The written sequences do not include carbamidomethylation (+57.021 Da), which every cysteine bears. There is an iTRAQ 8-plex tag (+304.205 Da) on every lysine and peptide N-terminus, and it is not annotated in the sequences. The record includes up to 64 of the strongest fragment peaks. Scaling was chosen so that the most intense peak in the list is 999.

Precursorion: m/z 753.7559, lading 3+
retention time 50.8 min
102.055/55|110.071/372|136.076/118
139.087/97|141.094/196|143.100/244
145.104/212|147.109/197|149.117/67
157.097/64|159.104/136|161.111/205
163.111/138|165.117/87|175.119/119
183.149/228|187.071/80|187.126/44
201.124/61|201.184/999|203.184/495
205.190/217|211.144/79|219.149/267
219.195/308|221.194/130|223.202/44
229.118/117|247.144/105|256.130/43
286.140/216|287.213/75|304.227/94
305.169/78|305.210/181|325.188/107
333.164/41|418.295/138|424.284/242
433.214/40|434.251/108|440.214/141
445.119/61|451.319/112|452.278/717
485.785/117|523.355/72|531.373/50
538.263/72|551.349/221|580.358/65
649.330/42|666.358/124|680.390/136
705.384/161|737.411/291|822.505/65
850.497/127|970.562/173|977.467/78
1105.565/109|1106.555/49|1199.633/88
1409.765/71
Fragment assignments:
mz,ion
102.055,E immonium
286.140,VEG internal
305.210,cleaved tag
325.188,PIN internal
424.284,a1
440.214,PIND internal
451.319,y1
452.278,b1
485.785,y5(2+)
523.355,a2
551.349,b2
580.358,y2
680.390,b3
705.384,y9(2+)
737.411,b4
822.505,a5
850.497,b5
970.562,y5
1199.633,y7
1409.765,y9
Interpretation: FVEGLPINDFSREK 0.99
Mass error: -2.7 ppm | Intensity explained: 34% | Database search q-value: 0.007 | Source protein: Malate dehydrogenase, cytoplasmic (Mdh1, O88989) | Protein positions: 299-312 | Measured neutral mass: 2258.246 Da

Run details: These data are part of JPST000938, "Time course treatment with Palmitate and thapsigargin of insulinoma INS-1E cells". Source organism: Rattus rattus. Recorded for this sample: material: INS-1E insulinoma cells; strain: INS-1E. Cleavage enzyme: trypsin. Fragmentation by HCD; spectra measured on LTQ Orbitrap Velos.